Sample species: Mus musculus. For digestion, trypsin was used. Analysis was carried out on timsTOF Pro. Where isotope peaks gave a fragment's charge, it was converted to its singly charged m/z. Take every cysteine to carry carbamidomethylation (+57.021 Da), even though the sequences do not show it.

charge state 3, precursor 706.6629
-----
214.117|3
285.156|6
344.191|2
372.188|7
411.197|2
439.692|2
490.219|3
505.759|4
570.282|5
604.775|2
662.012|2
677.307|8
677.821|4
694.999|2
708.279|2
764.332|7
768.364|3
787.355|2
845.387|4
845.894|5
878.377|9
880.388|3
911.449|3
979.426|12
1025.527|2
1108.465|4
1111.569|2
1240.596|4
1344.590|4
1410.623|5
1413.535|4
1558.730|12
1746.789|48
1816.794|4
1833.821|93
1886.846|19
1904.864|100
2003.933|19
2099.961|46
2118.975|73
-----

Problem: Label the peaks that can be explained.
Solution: b3 214.117; b4 285.156; a5 344.191; b5 372.188; b6-H2O 411.197; y7++ 439.692; y8++ 490.219; b10++ 505.759; b11++ 570.282; y5 677.307; b13++ 677.821; y6 764.332; y13++ 845.387; y13++ M+1 845.894; y7 878.377; b9 911.449; y8 979.426; y9 1108.465; b12 1240.596; y11 1344.590; y12 1558.730; y14 1746.789; y15-NH3 1816.794; y15 1833.821; y16-H2O 1886.846; y16 1904.864; y17 2003.933

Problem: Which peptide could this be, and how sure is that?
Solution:
- GGVASGMK[hydroxyisobutyryl]HVETNSCDVQR (confidence 0.90)